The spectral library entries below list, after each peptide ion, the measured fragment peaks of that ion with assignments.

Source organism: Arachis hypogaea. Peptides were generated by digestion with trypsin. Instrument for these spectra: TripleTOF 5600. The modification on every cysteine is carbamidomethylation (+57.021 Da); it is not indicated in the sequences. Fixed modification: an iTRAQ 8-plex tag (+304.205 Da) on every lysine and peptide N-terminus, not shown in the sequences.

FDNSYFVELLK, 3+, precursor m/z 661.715
129.096 [68]
136.071 [699]
141.093 [56]
143.098 [129]
145.092 [49]
145.103 [118]
147.104 [101]
159.098 [59]
201.118 [59]
201.178 [425]
203.180 [165]
205.186 [65]
213.112 [42]
215.115 [90]
215.136 [96]
219.189 [314]
221.190 [104]
229.114 [154]
233.130 [53]
247.141 [82]
305.211 [157] = cleaved tag
346.215 [62]
376.187 [50] = int. FVE
424.287 [62] = a1
450.318 [47]
451.318 [1000] = y1
452.281 [311] = b1
564.406 [602] = y2
565.430 [55]
567.310 [478] = b2
677.481 [135] = y3
677.506 [113]
681.356 [263] = b3
682.378 [42]
740.363 [51]
740.397 [189]
750.370 [146] = b4-H2O
750.376 [495]
750.402 [180]
768.372 [63]
768.389 [663] = b4
768.415 [146]
769.375 [98]
806.514 [46] = y4
806.548 [151]
886.454 [54]
903.466 [260]
905.591 [57] = y5
905.621 [59]
913.435 [51] = b5-H2O
913.438 [316]
913.479 [75]
931.430 [64]
931.438 [94] = b5
931.468 [864]
932.416 [45]
932.503 [66]
1050.523 [131] = a6
1050.560 [53]
1078.523 [600] = b6
1078.555 [184]
1177.603 [115] = b7
1306.631 [98] = b8
1306.663 [104]
Confidence: very strong, 99%

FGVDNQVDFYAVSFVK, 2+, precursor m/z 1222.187
141.093 [166]
145.099 [186]
147.104 [146]
163.105 [565]
168.064 [166]
175.115 [249]
189.089 [185]
201.179 [313]
204.087 [170]
219.192 [166]
304.154 [356]
304.165 [293]
305.211 [151]
362.181 [146]
369.204 [300]
396.189 [146]
419.178 [166]
419.202 [236]
434.265 [188]
451.295 [158]
451.327 [599] = y1
452.277 [248] = b1
477.297 [172]
509.272 [218]
509.310 [187] = b2
580.372 [208] = a3
592.338 [608]
608.369 [208] = b3
624.270 [192]
662.284 [276]
679.384 [173]
723.403 [233] = b4
784.496 [227] = y4
837.444 [162] = b5
861.489 [156]
883.571 [166] = y5
938.368 [210]
938.396 [817]
938.432 [209]
938.455 [231]
965.513 [270] = b6
1004.454 [166]
1008.557 [171]
1022.482 [207]
1053.376 [229]
1053.423 [567]
1053.478 [461]
1054.410 [249]
1060.541 [146]
1065.609 [255]
1095.629 [220]
1119.559 [241]
1168.488 [240]
1179.652 [317]
1203.627 [314]
1203.663 [212]
1204.609 [163]
1213.170 [207] = precursor-H2O++
1214.052 [188]
1264.771 [240]
1326.656 [191] = b9
1391.717 [419]
1418.561 [145]
2442.432 [1000]
Confidence: very strong, 99%

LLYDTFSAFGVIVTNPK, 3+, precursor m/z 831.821
136.072 [379]
143.112 [293]
175.122 [294]
183.146 [320]
201.117 [201]
201.183 [383]
213.155 [209]
215.141 [214]
226.120 [209]
228.131 [231]
259.095 [189]
282.182 [278]
305.206 [187]
305.222 [272]
318.148 [257]
357.179 [187]
415.196 [213]
416.194 [171]
418.292 [377] = b1
447.202 [151]
451.307 [297]
451.327 [315] = y1
452.316 [273]
455.192 [187]
474.263 [464]
506.296 [159]
531.377 [446] = b2
531.404 [167]
548.362 [1000] = y2
548.388 [705]
563.805 [234]
604.317 [199]
662.422 [193] = y3
694.442 [213] = b3
748.454 [166]
763.475 [294] = y4
766.395 [334]
774.399 [162]
792.418 [151]
809.489 [399]
814.440 [166]
837.385 [187]
862.503 [216]
862.545 [188] = y5
910.528 [188] = b5
938.482 [428]
940.576 [200]
985.591 [172]
1057.614 [293]
1067.505 [167]
1068.531 [198]
1108.604 [187]
1126.637 [335]
1144.646 [192]
1180.602 [354]
1197.631 [229] = b8-H2O
1197.663 [159]
1215.652 [273] = b8
1215.729 [169]
1216.697 [193]
1251.653 [292]
1419.775 [210]
1461.754 [192]
1461.832 [167]
Confidence: very strong, 99%

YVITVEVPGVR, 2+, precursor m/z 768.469
141.092 [17]
143.097 [18]
145.099 [19]
147.104 [16]
175.115 [40]
201.178 [36]
203.180 [12]
219.190 [23]
305.209 [26]
411.237 [88] = y4-NH3
428.264 [75] = y4
440.280 [34] = a1
468.276 [244] = b1
527.336 [116] = y5
539.351 [15] = a2
567.348 [107] = b2
656.385 [28] = y6
680.437 [50] = b3
755.453 [28] = y7
781.488 [17] = b4
856.507 [123] = y8
969.595 [164] = y9
1009.610 [52] = b6
1068.667 [255] = y10
1108.682 [16] = b7
1231.736 [406]
1233.770 [12]
1317.758 [43]
1389.845 [14]
1393.855 [20]
1535.926 [1000] = precursor
Confidence: very strong, 99%